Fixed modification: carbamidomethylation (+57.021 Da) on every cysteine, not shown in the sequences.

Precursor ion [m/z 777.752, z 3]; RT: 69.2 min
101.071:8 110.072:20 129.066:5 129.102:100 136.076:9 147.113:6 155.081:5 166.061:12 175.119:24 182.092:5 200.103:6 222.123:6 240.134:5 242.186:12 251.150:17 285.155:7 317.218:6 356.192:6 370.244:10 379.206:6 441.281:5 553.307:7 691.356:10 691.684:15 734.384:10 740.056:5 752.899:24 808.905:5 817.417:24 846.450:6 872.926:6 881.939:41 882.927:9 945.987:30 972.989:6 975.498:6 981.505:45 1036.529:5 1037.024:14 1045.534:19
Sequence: LKQAKEEAQAEIEQYRLQR
Probability: 90%
PTMs: none
Chemical formula: C100H167N31O33
Calculated monoisotopic mass: 2330.2343 Da
Backbone bonds with an ion: 9 of 18
Protein: V-type proton ATPase subunit G 1 (ATP6V1G1, O75348)
Species: Homo sapiens
Neutral mass: 2330.234 Da
Stretches of unproven order: A8-E11, I12-Q18
Fragment ions: 101.071 [Q immonium]; 136.076 [Y immonium]; 175.119 [y1]; 200.103 [int QA]; 242.186 [b2]; 370.244 [b3]; 441.281 [b4]; 553.307 [y8++]; 740.056 [y18+++]; 752.899 [y12++]; 808.905 [y13-NH3++]; 817.417 [y13++]; 846.450 [y6-NH3]; 872.926 [y14-H2O++]; 881.939 [y14++]; 945.987 [y15++]; 972.989 [y16-NH3++]; 975.498 [y7-NH3]; 981.505 [y16++]; 1036.529 [y17-H2O++]; 1037.024 [y17-NH3++]; 1045.534 [y17++]

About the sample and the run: The sample derives from Homo sapiens. Digestion of the proteins employed trypsin. These are HCD spectra.